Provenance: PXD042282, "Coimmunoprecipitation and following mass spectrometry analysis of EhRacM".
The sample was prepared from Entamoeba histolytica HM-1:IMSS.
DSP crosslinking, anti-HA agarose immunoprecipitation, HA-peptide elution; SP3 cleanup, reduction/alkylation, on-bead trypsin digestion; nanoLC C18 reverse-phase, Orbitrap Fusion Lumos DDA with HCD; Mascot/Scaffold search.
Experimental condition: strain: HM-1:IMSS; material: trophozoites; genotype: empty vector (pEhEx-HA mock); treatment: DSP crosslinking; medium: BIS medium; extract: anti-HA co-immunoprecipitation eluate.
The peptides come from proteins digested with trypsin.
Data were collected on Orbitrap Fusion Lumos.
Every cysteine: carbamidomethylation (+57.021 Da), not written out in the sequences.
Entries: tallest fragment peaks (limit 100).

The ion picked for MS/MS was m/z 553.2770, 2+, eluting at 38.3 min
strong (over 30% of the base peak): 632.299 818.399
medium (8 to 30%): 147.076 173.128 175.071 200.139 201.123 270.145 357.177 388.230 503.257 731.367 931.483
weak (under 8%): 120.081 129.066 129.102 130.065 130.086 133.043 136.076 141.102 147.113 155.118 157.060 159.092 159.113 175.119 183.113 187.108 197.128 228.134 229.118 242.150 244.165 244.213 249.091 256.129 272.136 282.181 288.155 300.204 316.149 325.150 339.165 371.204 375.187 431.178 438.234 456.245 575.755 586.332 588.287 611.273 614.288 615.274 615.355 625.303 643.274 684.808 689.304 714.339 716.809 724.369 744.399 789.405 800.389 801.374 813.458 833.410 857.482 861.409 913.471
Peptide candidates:
#1 SSISVEDVNR | very strong
Monoisotopic mass: 1104.5411 Da
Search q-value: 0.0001
Species: Entamoeba histolytica
Precursor neutral mass: 1104.539 Da
Peak assignments: 147.076 (a2), 157.060 (b2-H2O), 159.113 (int SV-CO), 173.128 (int SI-CO), 175.071 (b2), 175.119 (y1), 183.113 (int SI-H2O), 187.108 (int SV), 201.123 (int SI), 229.118 (int VE), 270.145 (b3-H2O), 272.136 (y2-NH3), 288.155 (b3), 316.149 (int SVE), 357.177 (b4-H2O), 371.204 (y3-NH3), 375.187 (b4), 388.230 (y3), 431.178 (int SVED), 456.245 (b5-H2O), 503.257 (y4), 614.288 (y5-H2O), 615.274 (y5-NH3), 632.299 (y5), 714.339 (y6-NH3), 731.367 (y6), 800.389 (y7-H2O), 801.374 (y7-NH3), 818.399 (y7), 913.471 (y8-H2O), 931.483 (y8)